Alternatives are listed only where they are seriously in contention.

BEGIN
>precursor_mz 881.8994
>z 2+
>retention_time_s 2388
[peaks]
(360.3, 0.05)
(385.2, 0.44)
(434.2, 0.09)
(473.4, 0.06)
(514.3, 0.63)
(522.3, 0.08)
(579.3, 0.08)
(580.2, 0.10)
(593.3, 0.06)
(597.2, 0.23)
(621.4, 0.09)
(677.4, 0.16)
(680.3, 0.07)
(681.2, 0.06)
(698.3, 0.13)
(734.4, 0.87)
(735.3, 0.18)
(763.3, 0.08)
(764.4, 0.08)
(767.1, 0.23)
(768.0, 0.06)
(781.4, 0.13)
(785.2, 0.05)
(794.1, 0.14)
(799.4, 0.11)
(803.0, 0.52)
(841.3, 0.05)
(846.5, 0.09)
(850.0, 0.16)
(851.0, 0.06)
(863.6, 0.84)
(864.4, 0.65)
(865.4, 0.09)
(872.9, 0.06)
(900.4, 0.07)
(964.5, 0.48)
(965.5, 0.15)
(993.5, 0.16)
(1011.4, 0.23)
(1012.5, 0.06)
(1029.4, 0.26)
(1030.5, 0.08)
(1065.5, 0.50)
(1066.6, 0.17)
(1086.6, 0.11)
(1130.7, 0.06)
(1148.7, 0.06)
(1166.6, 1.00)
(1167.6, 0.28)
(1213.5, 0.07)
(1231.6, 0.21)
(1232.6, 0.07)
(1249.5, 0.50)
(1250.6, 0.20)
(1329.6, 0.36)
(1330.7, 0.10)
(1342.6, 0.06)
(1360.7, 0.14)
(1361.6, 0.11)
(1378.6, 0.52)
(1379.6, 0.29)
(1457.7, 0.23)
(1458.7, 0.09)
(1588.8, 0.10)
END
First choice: SAM(+15.99)QYTTTEGYEPLR, probability 99%
PTMs: oxidation on M3
Calculated monoisotopic mass: 1761.7880 Da
Intensity explained: 78%
Bonds covered: 12 of 14
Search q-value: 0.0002
Precursor neutral mass: 1761.784 Da
Stretches of unproven order: S1-A2, P13-L14
Fragment annotation:
385.2: y3
434.2: b4
514.3: y4
579.3: b5-H2O
580.2: b5-NH3
597.2: b5
677.4: y5
680.3: b6-H2O
698.3: b6
734.4: y6
735.3: y6 iso1
781.4: b7-H2O
799.4: b7
803.0: y13++
846.5: y7-NH3
863.6: y7
872.9: precursor-H2O++
900.4: b8
964.5: y8
965.5: y8 iso1
1011.4: b9-H2O
1029.4: b9
1030.5: b9 iso1
1065.5: y9
1066.6: y9 iso1
1086.6: b10
1148.7: y10-H2O
1166.6: y10
1167.6: y10 iso1
1249.5: b11
1250.6: b11 iso1
1329.6: y11
1330.7: y11 iso1
1378.6: b12
1379.6: b12 iso1
1457.7: y12
1458.7: y12 iso1
1588.8: b14

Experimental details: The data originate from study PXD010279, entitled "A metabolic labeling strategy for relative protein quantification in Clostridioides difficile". Organism(s): Clostridioides difficile 630. The sample: strain: 630Δerm; material: cells; extract: cytosolic protein fraction; medium: brain heart infusion (BHI) complex medium; time: late exponential phase; internal standard: 15N-labelled cells grown on 15N-CDCM. The enzyme used for digestion was trypsin. Spectra were acquired by CID fragmentation; the instrument was LTQ Orbitrap Velos. MS2 resolution: low (0.5 m/z tolerance).